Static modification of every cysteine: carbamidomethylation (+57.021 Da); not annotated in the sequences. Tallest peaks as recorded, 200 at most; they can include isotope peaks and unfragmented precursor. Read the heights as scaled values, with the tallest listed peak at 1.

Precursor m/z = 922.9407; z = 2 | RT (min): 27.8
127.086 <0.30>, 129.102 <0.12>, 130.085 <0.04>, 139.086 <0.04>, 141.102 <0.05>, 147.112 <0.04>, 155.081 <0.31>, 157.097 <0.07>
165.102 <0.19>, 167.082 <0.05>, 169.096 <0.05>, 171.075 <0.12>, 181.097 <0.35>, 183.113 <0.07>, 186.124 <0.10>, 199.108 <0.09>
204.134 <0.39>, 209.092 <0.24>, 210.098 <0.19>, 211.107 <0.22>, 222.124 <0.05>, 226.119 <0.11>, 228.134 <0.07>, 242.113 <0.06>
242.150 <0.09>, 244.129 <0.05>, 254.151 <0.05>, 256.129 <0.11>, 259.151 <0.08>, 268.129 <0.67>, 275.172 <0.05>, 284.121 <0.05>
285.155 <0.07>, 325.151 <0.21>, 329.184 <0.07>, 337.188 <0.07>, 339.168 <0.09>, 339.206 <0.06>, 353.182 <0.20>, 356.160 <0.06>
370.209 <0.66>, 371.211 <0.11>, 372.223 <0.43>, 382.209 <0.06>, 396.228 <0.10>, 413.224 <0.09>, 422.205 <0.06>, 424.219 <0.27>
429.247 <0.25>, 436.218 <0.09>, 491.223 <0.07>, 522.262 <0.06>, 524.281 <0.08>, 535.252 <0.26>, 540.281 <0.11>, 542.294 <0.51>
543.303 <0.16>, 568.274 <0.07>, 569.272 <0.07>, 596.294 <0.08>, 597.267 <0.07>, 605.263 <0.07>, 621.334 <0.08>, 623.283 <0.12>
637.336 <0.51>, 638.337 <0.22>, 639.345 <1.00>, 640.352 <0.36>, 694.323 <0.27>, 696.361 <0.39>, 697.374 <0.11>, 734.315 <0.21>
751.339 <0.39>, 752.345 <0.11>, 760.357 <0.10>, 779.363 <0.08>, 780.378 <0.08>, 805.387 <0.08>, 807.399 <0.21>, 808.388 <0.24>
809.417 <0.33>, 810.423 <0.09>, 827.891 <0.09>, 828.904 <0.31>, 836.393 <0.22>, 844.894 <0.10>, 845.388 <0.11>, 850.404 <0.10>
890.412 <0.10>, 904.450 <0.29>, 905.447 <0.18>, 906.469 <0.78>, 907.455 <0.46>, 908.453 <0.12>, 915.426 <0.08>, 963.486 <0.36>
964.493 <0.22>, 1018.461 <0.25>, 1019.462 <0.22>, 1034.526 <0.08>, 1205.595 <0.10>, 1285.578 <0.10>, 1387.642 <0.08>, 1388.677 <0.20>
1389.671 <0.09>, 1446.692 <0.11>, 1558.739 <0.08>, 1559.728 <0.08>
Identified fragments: 147.112 = y1; 204.134 = y2; 275.172 = y3; 372.223 = y4; 429.247 = y5; 542.294 = y6; 639.345 = y7; 696.361 = y8; 809.417 = y9; 906.469 = y10; 963.486 = y11; 1034.526 = y12; 1205.595 = y14; 844.894 = y19 2+; 157.097 = b2; 130.085 = y1-NH3; 186.124 = y2-H2O; 1387.642 = y16-H2O; 694.323 = y16-H2O 2+; 779.363 = y18-H2O 2+; 836.393 = y19-NH3 2+; 139.086 = b2-H2O; 422.205 = b5-H2O; 535.252 = b6-H2O; 1018.461 = b12-H2O; 1285.578 = b15-H2O; 129.102 = a2; 242.150 = a3; 226.119 = int AGP; 268.129 = int GPP(+15.99); 325.151 = int GPP(+15.99)G; 339.168 = int AGPP(+15.99); 436.218 = int PP(+15.99)GPA; 640.352 = y7 13C; 810.423 = y9 13C; 845.388 = y19 2+ 13C; 964.493 = y11 13C; 1019.462 = b12-H2O 13C
Candidate sequences: {"VGP(+15.99)P(+15.99)GP(+15.99)SGNAGPP(+15.99)GPP(+15.99)GPAGK": "medium"}
Neutral mass: 1843.867 Da

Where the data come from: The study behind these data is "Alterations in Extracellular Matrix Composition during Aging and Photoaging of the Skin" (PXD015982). Species sampled: Homo sapiens. Conditions of this sample: material: skin, hip. The proteins had been digested by trypsin. Data were collected on LTQ Orbitrap Velos.